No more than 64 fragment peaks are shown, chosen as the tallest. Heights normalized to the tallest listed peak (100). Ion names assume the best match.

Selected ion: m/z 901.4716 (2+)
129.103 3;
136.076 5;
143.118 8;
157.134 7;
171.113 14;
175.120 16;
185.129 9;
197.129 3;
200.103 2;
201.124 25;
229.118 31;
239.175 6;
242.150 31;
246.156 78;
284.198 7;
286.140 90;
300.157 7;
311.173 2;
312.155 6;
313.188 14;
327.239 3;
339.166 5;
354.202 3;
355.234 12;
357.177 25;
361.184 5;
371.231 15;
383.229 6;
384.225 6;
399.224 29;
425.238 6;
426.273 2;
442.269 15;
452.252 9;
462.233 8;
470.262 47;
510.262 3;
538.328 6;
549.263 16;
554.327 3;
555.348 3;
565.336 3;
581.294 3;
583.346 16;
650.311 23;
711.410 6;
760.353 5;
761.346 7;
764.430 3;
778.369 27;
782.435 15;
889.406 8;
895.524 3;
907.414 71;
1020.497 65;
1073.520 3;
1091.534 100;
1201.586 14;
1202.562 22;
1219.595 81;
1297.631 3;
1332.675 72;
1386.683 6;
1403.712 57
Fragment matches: {"y1 +R": 175.120, "y2 +A": 246.156, "y3 +D": 361.184, "y4 +T": 462.233, "y5 +S": 549.263, "y6 +T": 650.311, "y7 +Q": 778.369, "y8 +E": 907.414, "y9 +I": 1020.497, "y10 +A": 1091.534, "y11 +Q": 1219.595, "y12 +L": 1332.675, "y13 +A": 1403.712, "b2 +DL": 229.118, "b3 +G": 286.140, "b4 +L": 399.224, "b5 +A": 470.262, "b6 +L": 583.346, "b7 +Q": 711.410, "b8 +A": 782.435, "b9 +I": 895.524, "y7-H2O": 760.353, "y7-NH3": 761.346, "y8-H2O": 889.406, "y10-H2O": 1073.520, "y11-H2O": 1201.586, "y11-NH3": 1202.562, "y13-NH3": 1386.683, "b5-H2O": 452.252, "b6-H2O": 565.336, "b8-H2O": 764.430, "a2": 201.124, "a4": 371.231, "a5": 442.269, "a6": 555.348, "LG-CO internal": 143.118, "LA-CO internal": 157.134, "LG internal": 171.113, "LA internal": 185.129, "QA internal": 200.103, "LQ internal": 242.150, "LGL internal": 284.198, "ALQ internal": 313.188, "LGLA internal": 355.234, "ALQA internal": 384.225, "LALQ internal": 426.273}
First choice: DLGLALQAIEQTSTDAR
Probability correct: 99%
Alternative assignments: none
Chemical formula: C75H128N22O29; Theoretical neutral mass: 1800.9218 Da; Matched intensity: 92%; Measured neutral mass: 1800.929 Da

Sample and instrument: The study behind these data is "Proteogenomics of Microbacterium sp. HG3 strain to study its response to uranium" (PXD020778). The sample was taken from Microbacterium sp. Conditions of this sample: strain: HG3. Peptides were produced with trypsin as the protease. Mass spectrometer: Q Exactive HF.